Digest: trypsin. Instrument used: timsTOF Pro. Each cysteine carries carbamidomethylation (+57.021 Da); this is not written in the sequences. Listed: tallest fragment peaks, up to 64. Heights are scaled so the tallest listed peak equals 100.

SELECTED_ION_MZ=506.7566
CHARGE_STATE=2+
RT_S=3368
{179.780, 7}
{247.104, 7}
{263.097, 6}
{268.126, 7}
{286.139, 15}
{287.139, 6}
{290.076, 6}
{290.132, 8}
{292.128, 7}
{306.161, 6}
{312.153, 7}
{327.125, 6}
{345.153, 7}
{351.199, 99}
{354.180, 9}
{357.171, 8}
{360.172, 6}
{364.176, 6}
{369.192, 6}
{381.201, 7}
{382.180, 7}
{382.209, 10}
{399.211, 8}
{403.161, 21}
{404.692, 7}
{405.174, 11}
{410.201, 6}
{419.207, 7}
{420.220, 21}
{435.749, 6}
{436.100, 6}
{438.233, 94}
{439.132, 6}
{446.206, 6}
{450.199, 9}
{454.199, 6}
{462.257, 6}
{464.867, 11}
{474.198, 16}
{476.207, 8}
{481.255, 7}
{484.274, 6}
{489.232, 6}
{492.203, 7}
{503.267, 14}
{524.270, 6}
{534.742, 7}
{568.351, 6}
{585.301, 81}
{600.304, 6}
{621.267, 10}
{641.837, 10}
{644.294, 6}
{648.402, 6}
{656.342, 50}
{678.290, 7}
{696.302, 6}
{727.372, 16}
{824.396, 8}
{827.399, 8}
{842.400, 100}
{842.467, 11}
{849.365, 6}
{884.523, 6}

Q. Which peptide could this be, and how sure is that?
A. GIDAAFSFGK, confident

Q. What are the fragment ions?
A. 842.40 -> y8 | 351.20 -> y3 | 438.23 -> y4 | 585.30 -> y5 | 656.34 -> y6 | 420.22 -> y4-H2O | 727.37 -> y7 | 286.14 -> b3 | 405.17 -> int DAAF | 824.40 -> y8-H2O | 357.17 -> b4 | 268.13 -> b3-H2O | 292.13 -> int SFG | 410.20 -> b5-H2O | 644.29 -> b7-H2O